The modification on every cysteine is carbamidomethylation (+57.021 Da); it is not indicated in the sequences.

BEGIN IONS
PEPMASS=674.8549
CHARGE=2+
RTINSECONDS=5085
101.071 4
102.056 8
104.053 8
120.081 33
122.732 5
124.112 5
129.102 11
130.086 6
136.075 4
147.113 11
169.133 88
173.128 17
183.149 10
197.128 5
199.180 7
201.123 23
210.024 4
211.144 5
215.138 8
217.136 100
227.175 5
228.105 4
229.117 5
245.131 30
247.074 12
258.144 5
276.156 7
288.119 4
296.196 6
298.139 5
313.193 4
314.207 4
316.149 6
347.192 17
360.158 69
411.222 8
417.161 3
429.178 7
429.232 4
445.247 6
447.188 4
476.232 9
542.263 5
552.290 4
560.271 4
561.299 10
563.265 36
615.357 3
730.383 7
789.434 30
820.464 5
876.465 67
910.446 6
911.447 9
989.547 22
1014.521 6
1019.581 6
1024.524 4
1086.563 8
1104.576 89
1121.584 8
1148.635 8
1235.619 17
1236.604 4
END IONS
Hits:
#1 LMDLSLLSEAEK	high, 99%
Mods: none | Elemental formula: C58H101N13O21S | Bond coverage: 10 of 11 | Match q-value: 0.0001 | Order not shown by the fragments: none
Explained peaks:
* 147.113 = y1
* 276.156 = y2
* 347.192 = y3
* 476.232 = y4
* 563.265 = y5
* 789.434 = y7
* 876.465 = y8
* 989.547 = y9
* 1104.576 = y10
* 1235.619 = y11
* 245.131 = b2
* 360.158 = b3
* 560.271 = b5
* 129.102 = y1-18
* 130.086 = y1-17
* 258.144 = y2-18
* 1086.563 = y10-18
* 542.263 = b5-18
* 217.136 = a2
* 173.128 = internal LS-28
* 199.180 = internal LL-28
* 201.123 = internal LS
* 227.175 = internal LL
* 229.117 = internal DL
* 247.074 = internal MD
* 288.119 = internal SEA
* 296.196 = internal LSL-18
* 298.139 = internal DLS-18
* 314.207 = internal LSL
* 316.149 = internal DLS
* 417.161 = internal SEAE
* 429.232 = internal DLSL
* 447.188 = internal MDLS
* 102.056 = immonium E
* 104.053 = immonium M

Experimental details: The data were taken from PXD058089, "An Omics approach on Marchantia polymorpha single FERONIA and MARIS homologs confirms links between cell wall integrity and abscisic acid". Sample species: Marchantia polymorpha. The sample: run type: fraction series; material: thallus with rhizoids; pooled conditions: Tak-1, Tak-2, Mpfer-1, Mpmri-1; extract: strong cation exchange fractionation; fraction: SCX fraction 5. Proteins were subjected to digestion with trypsin. How were the spectra acquired? On Q Exactive Plus, using HCD.